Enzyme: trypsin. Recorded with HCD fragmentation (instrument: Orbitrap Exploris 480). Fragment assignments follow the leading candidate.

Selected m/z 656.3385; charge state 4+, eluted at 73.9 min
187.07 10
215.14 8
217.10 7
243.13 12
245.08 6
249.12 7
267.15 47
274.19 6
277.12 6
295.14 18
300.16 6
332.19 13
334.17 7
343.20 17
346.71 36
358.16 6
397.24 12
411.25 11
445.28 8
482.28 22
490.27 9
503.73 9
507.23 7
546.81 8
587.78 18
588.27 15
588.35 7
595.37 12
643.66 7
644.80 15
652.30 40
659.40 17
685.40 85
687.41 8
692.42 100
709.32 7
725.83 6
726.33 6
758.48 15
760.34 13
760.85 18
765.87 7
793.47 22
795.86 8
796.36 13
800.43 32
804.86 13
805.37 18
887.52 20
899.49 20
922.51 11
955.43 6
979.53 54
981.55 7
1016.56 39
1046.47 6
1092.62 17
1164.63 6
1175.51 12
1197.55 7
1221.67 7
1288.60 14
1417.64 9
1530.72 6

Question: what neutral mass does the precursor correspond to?
2621.325 Da, i.e. (m/z − 1.00728) × 4.

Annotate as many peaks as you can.
692.42 (y6), 979.53 (y9), 346.71 (y6^2+), 793.47 (y7), 482.28 (y4), 1092.62 (y10), 644.80 (b11^2+), 1288.60 (b11), 595.37 (y5), 397.24 (y7^2+), 411.25 (y3), 922.51 (y8), 490.27 (y9^2+), 546.81 (y10^2+), 1221.67 (y11), 334.17 (b3), 765.87 (b13^2+), 1530.72 (b13), 274.19 (y2), 358.16 (int DEL), 300.16 (int ELG)

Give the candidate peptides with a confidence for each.
IGYFAQHQVDELELGETPIAHVR
Confidence: very strong, 99%
Apparently also in the isolation window: FFEEVTLLGQK (2+, m/z 655.85): 295.14 (b2), 332.19 (y3), 445.28 (y4), 652.30 (b5), 659.40 (y6), 758.48 (y7), 887.52 (y8), 1016.56 (y9)